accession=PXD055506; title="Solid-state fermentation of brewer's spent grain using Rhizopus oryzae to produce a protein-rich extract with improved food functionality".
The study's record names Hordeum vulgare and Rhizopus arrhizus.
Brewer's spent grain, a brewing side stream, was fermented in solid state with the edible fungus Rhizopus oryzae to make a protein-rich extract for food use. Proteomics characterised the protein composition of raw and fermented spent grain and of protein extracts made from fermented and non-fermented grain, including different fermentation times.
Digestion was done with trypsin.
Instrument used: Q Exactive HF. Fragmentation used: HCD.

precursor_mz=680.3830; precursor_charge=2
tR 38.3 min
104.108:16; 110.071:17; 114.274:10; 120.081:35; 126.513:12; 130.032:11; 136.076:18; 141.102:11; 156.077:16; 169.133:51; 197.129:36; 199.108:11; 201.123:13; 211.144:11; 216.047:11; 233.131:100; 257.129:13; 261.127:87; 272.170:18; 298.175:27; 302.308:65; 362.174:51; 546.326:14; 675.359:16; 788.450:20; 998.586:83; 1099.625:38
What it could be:
* M(+15.99)ITPILEQLSAK - 0.90
Modified residues: oxidation on M1 | Formula: C60H106N14O19S | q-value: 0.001 | Source protein: Thioredoxin (G6F51_000314, A0A9P7CH95) | Location: 37-48 | Taxon: Rhizopus oryzae | Observed mass: 1358.751 Da
Fragment annotation:
104.108:16 unknown; 110.071:17 unknown; 114.274:10 unknown; 120.081:35 unknown; 126.513:12 unknown; 130.032:11 unknown; 136.076:18 unknown; 141.102:11 unknown; 156.077:16 unknown; 169.133:51 unknown; 197.129:36 b2-CH4SO; 199.108:11 TP internal; 201.123:13 y2-NH3; 211.144:11 PI internal; 216.047:11 unknown; 233.131:100 a2; 257.129:13 unknown; 261.127:87 b2; 272.170:18 unknown; 298.175:27 b3-CH4SO; 302.308:65 unknown; 362.174:51 b3; 546.326:14 y5; 675.359:16 y6; 788.450:20 y7; 998.586:83 y9; 1099.625:38 y10